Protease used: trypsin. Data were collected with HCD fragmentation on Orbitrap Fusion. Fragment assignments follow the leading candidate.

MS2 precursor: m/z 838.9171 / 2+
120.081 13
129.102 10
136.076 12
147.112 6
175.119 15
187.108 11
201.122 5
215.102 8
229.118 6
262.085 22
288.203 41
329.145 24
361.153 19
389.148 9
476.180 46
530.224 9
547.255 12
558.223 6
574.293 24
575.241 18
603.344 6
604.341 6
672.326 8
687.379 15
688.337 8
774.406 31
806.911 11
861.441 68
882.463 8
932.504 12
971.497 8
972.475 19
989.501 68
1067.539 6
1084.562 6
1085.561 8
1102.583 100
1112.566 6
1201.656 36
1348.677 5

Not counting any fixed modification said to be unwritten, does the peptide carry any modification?
Yes, modified as follows: oxidation on M4.

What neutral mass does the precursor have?
It comes to 1675.820 Da, via (m/z − 1.00728) × 2.

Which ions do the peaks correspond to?
y1: 175.119
a2: 187.108
SL internal: 201.122
b2: 215.102
DL internal: 229.118
NM(ox) internal: 262.085
y2: 288.203
b3: 329.145
VNM(ox) internal: 361.153
b4: 476.180
b5-NH3: 558.223
y5: 574.293
y6: 687.379
b6: 688.337
y7: 774.406
y8: 861.441
y9-H2O: 971.497
y9-NH3: 972.475
y9: 989.501
y10-NH3: 1085.561
y10: 1102.583
y11: 1201.656
y12: 1348.677

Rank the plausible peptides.
DVNM(ox)VLQSSLGNDLR
Assignment confidence: 99%
Alternative assignments: -

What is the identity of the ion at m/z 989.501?
The signal at m/z 989.501 corresponds to y9, namely the last 9 residues (QSSLGNDLR), charge 1+.

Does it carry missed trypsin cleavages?
No.